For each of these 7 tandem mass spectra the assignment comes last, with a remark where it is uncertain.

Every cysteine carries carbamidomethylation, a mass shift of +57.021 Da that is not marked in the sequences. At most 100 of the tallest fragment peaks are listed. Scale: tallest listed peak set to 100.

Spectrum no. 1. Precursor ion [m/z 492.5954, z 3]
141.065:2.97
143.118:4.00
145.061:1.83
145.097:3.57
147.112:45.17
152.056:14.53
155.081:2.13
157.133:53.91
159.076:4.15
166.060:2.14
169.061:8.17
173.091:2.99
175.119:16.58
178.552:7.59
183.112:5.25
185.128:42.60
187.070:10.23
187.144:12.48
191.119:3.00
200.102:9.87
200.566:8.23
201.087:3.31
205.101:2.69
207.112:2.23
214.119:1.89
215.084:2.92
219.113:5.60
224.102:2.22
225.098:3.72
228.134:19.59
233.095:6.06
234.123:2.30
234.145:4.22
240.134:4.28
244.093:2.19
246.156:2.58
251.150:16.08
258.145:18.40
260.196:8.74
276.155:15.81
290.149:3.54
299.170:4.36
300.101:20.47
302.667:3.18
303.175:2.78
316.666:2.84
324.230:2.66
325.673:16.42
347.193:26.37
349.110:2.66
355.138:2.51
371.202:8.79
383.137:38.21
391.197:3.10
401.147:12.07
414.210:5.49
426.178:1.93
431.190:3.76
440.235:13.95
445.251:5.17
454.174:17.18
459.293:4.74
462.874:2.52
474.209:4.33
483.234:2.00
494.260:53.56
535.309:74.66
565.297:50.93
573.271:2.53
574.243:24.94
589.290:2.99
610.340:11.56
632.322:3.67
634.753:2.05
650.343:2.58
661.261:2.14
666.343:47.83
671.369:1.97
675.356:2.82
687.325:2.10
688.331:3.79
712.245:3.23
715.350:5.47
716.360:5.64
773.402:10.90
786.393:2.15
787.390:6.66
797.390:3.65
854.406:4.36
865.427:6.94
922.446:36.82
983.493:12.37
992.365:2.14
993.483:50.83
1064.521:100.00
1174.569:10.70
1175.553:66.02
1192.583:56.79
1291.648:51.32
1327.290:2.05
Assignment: ALVQAAGSGAN[Deamidated]GRFR - 98%
Modifications: deamidation on N11 | Calculated monoisotopic mass: 1474.7641 Da | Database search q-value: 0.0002 | Order not fixed by the main ion series: A1-L2, S8-A10, G12-F14
Peak annotations: 175.119 [y1], 535.309 [y4], 325.673 [y5 2+], 865.427 [y8], 922.446 [y9], 993.483 [y10], 1064.521 [y11], 1192.583 [y12], 1291.648 [y13], 185.128 [b2], 1174.569 [y12-H2O], 1175.553 [y12-NH3], 157.133 [a2], 145.061 [int. GS], 159.076 [int. AN[Deamidated]-CO], 187.070 [int. AN[Deamidated]], 200.102 [int. QA], 228.134 [int. VQ], 244.093 [int. GAN[Deamidated]], 299.170 [int. VQA]

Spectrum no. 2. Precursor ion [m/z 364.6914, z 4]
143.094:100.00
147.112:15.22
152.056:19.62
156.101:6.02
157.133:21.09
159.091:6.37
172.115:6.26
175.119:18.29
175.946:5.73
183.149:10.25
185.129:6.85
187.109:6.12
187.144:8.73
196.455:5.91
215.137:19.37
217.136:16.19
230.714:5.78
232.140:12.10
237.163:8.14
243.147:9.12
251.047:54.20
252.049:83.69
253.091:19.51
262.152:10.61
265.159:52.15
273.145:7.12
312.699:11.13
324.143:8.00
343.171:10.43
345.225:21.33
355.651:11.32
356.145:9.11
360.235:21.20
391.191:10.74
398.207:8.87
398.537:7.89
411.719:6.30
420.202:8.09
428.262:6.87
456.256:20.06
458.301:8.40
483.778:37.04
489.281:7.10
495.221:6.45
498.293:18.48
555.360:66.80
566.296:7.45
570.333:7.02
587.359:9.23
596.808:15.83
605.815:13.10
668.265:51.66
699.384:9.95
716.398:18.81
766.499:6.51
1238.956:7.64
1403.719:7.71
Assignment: MLEDHIENLGRK selected as M+1 - 99%
Modifications: none | Calculated monoisotopic mass: 1453.7347 Da | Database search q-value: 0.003 | Order not fixed by the main ion series: M1-L2, E3-D4, H5-I6, G10-R11
Peak annotations: 147.112 [y1], 360.235 [y3], 237.163 [y4 2+], 587.359 [y5], 196.455 [y5 3+], 716.398 [y6], 483.778 [y8 2+], 605.815 [y10 2+], 570.333 [y5-NH3], 699.384 [y6-NH3], 596.808 [y10-H2O 2+], 217.136 [a2]

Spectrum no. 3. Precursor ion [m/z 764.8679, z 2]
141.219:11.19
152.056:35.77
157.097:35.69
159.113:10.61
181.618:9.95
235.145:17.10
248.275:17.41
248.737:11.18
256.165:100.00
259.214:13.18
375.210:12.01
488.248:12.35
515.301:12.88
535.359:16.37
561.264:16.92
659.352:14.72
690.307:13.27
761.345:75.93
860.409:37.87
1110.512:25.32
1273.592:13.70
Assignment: GVVYSYVAENQN[Deamidated]GK - 65%; GVVYSYVAEN[Deamidated]QNGK - 25%; GVVYSYVAENQ[Deamidated]NGK - 10%
Peak annotations, assuming the first: 561.264 [y5], 690.307 [y6], 761.345 [y7], 860.409 [y8], 1110.512 [y10], 1273.592 [y11], 157.097 [b2], 256.165 [b3], 488.248 [b5-H2O]

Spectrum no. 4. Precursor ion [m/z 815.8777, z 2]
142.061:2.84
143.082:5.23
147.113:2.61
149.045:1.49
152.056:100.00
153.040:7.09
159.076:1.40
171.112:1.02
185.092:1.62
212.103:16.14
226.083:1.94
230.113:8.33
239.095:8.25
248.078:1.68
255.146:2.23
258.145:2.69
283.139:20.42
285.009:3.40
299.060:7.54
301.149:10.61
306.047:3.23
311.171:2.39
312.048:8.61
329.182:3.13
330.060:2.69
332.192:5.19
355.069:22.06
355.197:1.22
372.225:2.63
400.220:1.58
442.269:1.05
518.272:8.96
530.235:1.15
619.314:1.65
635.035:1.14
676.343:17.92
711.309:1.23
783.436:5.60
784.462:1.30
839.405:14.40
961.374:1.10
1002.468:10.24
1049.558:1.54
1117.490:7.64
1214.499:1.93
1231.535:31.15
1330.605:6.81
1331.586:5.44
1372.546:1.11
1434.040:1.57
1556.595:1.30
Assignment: AASAVNDYYGTWGQK - 99%
Modifications: none | Calculated monoisotopic mass: 1629.7423 Da | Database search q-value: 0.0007 | Order not fixed by the main ion series: G13-Q14
Peak annotations: 147.113 [y1], 332.192 [y3], 518.272 [y4], 619.314 [y5], 676.343 [y6], 839.405 [y7], 1002.468 [y8], 1117.490 [y9], 1231.535 [y10], 1330.605 [y11], 143.082 [b2], 230.113 [b3], 301.149 [b4], 400.220 [b5], 258.145 [y2-NH3], 1214.499 [y10-NH3], 212.103 [b3-H2O], 283.139 [b4-H2O], 372.225 [a5], 159.076 [int. AS], 171.112 [int. AV], 329.182 [int. ASAV]

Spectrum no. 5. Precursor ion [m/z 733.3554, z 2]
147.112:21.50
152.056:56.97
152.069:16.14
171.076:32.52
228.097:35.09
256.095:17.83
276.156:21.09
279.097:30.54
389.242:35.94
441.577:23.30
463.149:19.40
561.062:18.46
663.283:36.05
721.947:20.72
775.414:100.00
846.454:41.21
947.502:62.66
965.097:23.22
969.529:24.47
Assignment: N[Deamidated]GTSGTTAGSEILEK - 85%
Modifications: deamidation on N1 | Calculated monoisotopic mass: 1464.6944 Da | Order not fixed by the main ion series: N1-T6, G9-I12
Peak annotations: 147.112 [y1], 276.156 [y2], 389.242 [y3], 775.414 [y7], 846.454 [y8], 947.502 [y9], 256.095 [b3-H2O]

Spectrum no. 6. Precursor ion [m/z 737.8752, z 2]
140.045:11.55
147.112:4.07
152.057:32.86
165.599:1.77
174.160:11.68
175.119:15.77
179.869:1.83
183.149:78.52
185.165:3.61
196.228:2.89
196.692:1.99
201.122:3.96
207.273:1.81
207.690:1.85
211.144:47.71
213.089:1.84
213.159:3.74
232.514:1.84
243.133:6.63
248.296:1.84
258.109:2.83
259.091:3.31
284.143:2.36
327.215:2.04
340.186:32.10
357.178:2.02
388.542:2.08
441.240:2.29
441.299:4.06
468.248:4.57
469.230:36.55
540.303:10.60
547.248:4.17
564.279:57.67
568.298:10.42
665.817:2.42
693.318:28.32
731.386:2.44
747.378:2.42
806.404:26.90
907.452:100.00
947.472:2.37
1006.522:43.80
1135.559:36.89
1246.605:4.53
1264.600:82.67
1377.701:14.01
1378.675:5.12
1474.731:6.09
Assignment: not identified

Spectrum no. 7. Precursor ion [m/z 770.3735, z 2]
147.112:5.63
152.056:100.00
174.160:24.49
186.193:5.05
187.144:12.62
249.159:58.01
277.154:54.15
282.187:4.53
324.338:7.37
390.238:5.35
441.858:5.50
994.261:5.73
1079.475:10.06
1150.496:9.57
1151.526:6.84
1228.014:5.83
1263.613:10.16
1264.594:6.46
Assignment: YLIATQ[Deamidated]DDELTEK - 75%
Peak annotations: 147.112 [y1], 1079.475 [y9], 1150.496 [y10], 277.154 [b2], 390.238 [b3], 1264.594 [b11], 249.159 [a2]

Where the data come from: The sample was obtained from Caenorhabditis elegans. The enzyme used for digestion was trypsin. The instrument was Q Exactive. Peaks come from MaxQuant's processed lists, in which most multiply charged fragments are given as 1+.